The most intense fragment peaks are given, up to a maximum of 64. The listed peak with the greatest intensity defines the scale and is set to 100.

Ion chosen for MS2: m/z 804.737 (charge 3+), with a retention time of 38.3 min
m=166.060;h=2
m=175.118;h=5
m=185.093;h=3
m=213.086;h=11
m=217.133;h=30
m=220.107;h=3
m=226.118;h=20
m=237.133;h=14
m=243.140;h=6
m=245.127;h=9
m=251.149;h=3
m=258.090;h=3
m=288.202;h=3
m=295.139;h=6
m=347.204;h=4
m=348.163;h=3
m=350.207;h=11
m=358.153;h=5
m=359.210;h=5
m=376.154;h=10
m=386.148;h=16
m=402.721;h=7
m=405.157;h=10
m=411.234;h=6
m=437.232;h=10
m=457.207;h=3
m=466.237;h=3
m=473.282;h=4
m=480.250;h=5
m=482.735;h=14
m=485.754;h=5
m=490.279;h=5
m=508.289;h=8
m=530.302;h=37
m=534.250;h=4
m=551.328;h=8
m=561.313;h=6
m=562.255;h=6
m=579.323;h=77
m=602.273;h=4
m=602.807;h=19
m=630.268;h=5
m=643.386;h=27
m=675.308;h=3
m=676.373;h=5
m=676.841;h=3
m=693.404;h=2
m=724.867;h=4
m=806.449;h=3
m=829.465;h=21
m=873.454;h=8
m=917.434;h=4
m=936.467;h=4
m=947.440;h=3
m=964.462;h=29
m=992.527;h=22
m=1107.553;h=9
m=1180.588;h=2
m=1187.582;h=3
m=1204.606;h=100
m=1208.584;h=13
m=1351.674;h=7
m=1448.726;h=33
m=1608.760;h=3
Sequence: VHLSAAPQC(cam)PFPDYWLGNALR
Chance of being right: 99%
Close rivals: none found
Modifications: carbamidomethylation on C9; Elemental formula: C111H162N30O29S; Theoretical neutral mass: 2411.1845 Da; Share of listed intensity explained: 84%; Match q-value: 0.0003; Observed mass: 2411.189 Da; Stretches of unproven order: V1-H2, L3-A5, N18-A19
Ion assignments:
m=166.060;h=2 <?>
m=175.118;h=5 <y1>
m=185.093;h=3 <internal PD-CO>
m=213.086;h=11 <internal PD>
m=217.133;h=30 <internal PF-CO>
m=220.107;h=3 <?>
m=226.118;h=20 <internal PQ>
m=237.133;h=14 <b2>
m=243.140;h=6 <?>
m=245.127;h=9 <internal PF>
m=251.149;h=3 <internal HL>
m=258.090;h=3 <internal C(cam)P>
m=288.202;h=3 <y2>
m=295.139;h=6 <?>
m=347.204;h=4 <?>
m=348.163;h=3 <?>
m=350.207;h=11 <?>
m=358.153;h=5 <?>
m=359.210;h=5 <?>
m=376.154;h=10 <?>
m=386.148;h=16 <internal PQC(cam)>
m=402.721;h=7 <b8²⁺>
m=405.157;h=10 <internal C(cam)PF>
m=411.234;h=6 <?>
m=437.232;h=10 <?>
m=457.207;h=3 <internal PFPD>
m=466.237;h=3 <?>
m=473.282;h=4 <y4>
m=480.250;h=5 <?>
m=482.735;h=14 <b9²⁺>
m=485.754;h=5 <?>
m=490.279;h=5 <b5-H2O>
m=508.289;h=8 <b5>
m=530.302;h=37 <y5>
m=534.250;h=4 <?>
m=551.328;h=8 <a6>
m=561.313;h=6 <b6-H2O>
m=562.255;h=6 <?>
m=579.323;h=77 <b6>
m=602.273;h=4 <?>
m=602.807;h=19 <y10²⁺>
m=630.268;h=5 <internal PQC(cam)PF>
m=643.386;h=27 <y6>
m=675.308;h=3 <internal PDYWL>
m=676.373;h=5 <b7>
m=676.841;h=3 <?>
m=693.404;h=2 <?>
m=724.867;h=4 <y12²⁺>
m=806.449;h=3 <?>
m=829.465;h=21 <y7>
m=873.454;h=8 <?>
m=917.434;h=4 <y15²⁺>
m=936.467;h=4 <a9>
m=947.440;h=3 <b9-NH3>
m=964.462;h=29 <b9>
m=992.527;h=22 <y8>
m=1107.553;h=9 <y9>
m=1180.588;h=2 <a11>
m=1187.582;h=3 <y10-NH3>
m=1204.606;h=100 <y10>
m=1208.584;h=13 <b11>
m=1351.674;h=7 <y11>
m=1448.726;h=33 <y12>
m=1608.760;h=3 <y13>

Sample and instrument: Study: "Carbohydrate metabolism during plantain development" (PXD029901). The sample is from Musa AAB Group. Sample conditions: material: fruit pulp; extract: phenol extraction, ammonium acetate precipitation, tryptic digest. Enzyme: trypsin. Source instrument: Q Exactive.